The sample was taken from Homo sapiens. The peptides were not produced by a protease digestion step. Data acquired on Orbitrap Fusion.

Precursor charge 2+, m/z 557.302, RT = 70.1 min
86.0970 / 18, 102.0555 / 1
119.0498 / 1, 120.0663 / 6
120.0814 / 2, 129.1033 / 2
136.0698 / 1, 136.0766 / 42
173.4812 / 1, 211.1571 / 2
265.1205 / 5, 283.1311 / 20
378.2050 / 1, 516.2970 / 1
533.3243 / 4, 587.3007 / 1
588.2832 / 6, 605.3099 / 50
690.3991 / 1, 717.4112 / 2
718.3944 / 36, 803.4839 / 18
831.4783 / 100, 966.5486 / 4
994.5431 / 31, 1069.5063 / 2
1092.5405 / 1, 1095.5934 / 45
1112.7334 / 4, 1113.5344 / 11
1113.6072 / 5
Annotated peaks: y1 at 120.07 | y2 at 283.13 | b5 at 605.31 | b6 at 718.39 | b7 at 831.48 | b8 at 994.54 | y1-18 at 102.06 | y2-18 at 265.12 | y3-18 at 378.21 | b5-18 at 587.30 | b5-17 at 588.28 | a6 at 690.40 | a7 at 803.48 | a8 at 966.55 | p at 1113.61 | imm. L/I at 86.10 | imm. F at 120.08 | imm. Y at 136.08
Possible identities:
1) RVFSDIIYT 0.99
Formula: C52H80N12O15 | Share of listed intensity explained: 82% | Source protein: THO complex subunit 2 (THOC2, Q8NI27) | Neutral mass: 1112.589 Da